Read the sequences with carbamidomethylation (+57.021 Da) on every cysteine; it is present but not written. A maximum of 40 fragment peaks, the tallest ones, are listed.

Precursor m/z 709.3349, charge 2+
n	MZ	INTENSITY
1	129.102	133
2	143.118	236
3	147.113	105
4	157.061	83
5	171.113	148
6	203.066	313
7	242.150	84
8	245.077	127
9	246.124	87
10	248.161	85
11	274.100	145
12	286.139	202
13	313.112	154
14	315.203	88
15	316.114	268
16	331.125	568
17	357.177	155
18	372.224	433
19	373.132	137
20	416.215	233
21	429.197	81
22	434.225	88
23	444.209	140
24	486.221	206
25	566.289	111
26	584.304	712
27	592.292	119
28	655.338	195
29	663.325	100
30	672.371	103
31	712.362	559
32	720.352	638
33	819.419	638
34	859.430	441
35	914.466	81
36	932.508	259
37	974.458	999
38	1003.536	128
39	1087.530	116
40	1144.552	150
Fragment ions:
ion	m/z
y1-H2O	129.102
int(GI-CO)	143.118
y1	147.113
int(GI)	171.113
b2	203.066
int(AGI)	242.150
b3	274.100
int(GID)	286.139
b4-H2O	313.112
y3	315.203
b4	331.125
int(DAGI)	357.177
y4	372.224
a5	416.215
b5	444.209
y6-H2O	566.289
y6	584.304
y7	655.338
y8	712.362
y9	859.430
y10	974.458
Ranking:
1) SDAGIDFGAPDGPAK (99%)
PTMs: none; Chemical formula: C61H92N16O23; Calculated monoisotopic mass: 1416.6521 Da; Matched intensity: 64%; Backbone bonds with an ion: 11 of 14; Protein: PTS system, fructose-specific IIA component (RAM_22915, A0A9R0U9V6); Position in protein: 83-97; Protein's organism: Amycolatopsis mediterranei; Precursor neutral mass: 1416.655 Da; Order taken from the database: S1-D2, P10-D11, P13-A14

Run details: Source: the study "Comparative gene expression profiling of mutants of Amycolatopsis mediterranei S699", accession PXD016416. The biological material was derived from Amycolatopsis mediterranei S699. The protease used was trypsin. Spectra from Q Exactive.